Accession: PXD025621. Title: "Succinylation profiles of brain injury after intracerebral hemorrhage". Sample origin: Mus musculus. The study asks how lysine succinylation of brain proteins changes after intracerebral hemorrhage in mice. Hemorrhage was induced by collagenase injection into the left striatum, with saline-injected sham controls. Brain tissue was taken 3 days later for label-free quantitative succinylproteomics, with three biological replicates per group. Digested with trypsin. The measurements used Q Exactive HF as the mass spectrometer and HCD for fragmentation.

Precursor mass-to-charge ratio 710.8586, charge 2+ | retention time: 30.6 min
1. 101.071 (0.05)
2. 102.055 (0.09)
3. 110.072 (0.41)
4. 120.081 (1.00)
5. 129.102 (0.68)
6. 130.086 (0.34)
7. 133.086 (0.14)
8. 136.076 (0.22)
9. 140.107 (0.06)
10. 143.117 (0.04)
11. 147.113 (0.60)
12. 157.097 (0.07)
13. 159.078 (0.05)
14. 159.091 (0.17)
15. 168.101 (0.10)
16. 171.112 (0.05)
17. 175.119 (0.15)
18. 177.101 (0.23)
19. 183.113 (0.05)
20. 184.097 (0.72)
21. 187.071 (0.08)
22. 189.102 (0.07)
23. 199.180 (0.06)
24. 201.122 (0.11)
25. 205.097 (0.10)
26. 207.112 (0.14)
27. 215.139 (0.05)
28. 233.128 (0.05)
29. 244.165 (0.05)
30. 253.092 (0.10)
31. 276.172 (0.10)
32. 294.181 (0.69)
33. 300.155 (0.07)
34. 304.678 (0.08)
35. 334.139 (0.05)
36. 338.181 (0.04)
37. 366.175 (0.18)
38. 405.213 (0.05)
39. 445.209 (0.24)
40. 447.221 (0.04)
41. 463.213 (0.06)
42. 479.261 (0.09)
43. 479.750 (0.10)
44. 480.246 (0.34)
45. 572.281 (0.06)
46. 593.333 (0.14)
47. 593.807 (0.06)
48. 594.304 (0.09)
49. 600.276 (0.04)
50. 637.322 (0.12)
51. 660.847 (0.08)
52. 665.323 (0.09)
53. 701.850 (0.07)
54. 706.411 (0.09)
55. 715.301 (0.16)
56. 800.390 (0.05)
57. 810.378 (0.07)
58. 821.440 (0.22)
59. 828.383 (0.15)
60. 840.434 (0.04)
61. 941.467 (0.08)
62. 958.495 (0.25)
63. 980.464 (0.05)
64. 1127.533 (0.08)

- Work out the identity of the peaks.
  147.113 (y1), 294.181 (y2), 480.246 (y4), 593.333 (y5), 706.411 (y6), 821.440 (y7), 958.495 (y8), 479.750 (y8(2+)), 593.807 (y9(2+)), 637.322 (y10(2+)), 463.213 (b3), 600.276 (b4), 715.301 (b5), 828.383 (b6), 941.467 (b7), 1127.533 (b9), 129.102 (y1-H2O), 130.086 (y1-NH3), 276.172 (y2-H2O), 405.213 (y3-H2O), 445.209 (b3-H2O), 810.378 (b6-H2O), 207.112 (a2), 572.281 (a4), 800.390 (a6), 701.850 (precursor-H2O(2+)), 143.117 (IG-CO internal), 159.078 (GE-CO internal), 171.112 (IG internal), 187.071 (GE internal), 253.092 (HD internal), 300.155 (IGE internal), 334.139 (GEF internal), 338.181 (K[Succinyl]H-CO internal), 366.175 (K[Succinyl]H internal), 447.221 (IGEF internal), 479.261 (HDII internal), 102.055 (imm. E), 110.072 (imm. H), 120.081 (imm. F), 594.304 (y9(2+) iso1)

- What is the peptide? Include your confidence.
  FSK[Succinyl]HDIIGEFK, 0.99

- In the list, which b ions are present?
  b3, b4, b5, b6, b7 and b9.

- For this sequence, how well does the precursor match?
  The expected m/z is 710.8590, making the error -0.6 ppm.

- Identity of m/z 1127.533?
  m/z 1127.533 represents b9, namely the first 9 residues (FSKHDIIGE), charge 1+.